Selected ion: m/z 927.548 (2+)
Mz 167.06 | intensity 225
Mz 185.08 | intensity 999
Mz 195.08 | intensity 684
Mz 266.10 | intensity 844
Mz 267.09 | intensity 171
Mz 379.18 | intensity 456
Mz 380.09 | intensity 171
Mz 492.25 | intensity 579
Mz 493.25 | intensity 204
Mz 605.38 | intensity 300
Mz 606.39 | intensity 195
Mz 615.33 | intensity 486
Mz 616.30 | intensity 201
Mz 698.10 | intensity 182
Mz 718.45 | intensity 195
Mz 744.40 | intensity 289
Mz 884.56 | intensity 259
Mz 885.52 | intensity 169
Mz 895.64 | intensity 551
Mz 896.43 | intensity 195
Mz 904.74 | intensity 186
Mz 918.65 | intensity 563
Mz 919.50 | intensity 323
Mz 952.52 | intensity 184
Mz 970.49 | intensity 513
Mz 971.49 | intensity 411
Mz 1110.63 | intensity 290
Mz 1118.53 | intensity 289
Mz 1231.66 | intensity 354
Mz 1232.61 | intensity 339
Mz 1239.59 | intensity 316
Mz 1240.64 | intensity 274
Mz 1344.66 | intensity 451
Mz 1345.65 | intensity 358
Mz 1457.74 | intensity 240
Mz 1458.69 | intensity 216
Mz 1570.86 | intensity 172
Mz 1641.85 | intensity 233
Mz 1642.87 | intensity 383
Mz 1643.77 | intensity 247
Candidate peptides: {"GHALLILR(+10)PEELGFLR(+10)": "99%"}
Chemical formula: C73[13C]12H140N16[15N]8O21
Calculated mass: 1853.0790 Da
Matched intensity: 64%
Backbone bonds with an ion: 10 of 15
Protein: ATP-dependent RNA helicase DDX18 (DDX18, Q9NVP1)
Peak annotations: y1 185.08 | b3 266.10 | b2 195.08 | b5 492.25 | parent-H2O++ 918.65 | y8 970.49 | y5 615.33 | b4 379.18 | b11 1239.59 | b6 605.38 | b10 1110.63 | y6 744.40 | y9-H2O 1118.53 | b11 isotope 1240.64 | b8 884.56 | a15 or y14-H2O 1641.85 | a2 or y1-H2O 167.06 | b5 isotope 493.25 | y5 isotope 616.30 | b7 718.45 | y8-H2O 952.52 | y13-H2O 1570.86 | b8 isotope 885.52

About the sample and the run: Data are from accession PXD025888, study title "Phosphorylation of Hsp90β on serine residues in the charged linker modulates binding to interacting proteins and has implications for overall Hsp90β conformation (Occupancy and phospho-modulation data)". The origin of the sample is Homo sapiens. Data acquired on Orbitrap Fusion. Fragment m/z values are accurate only to about 0.5.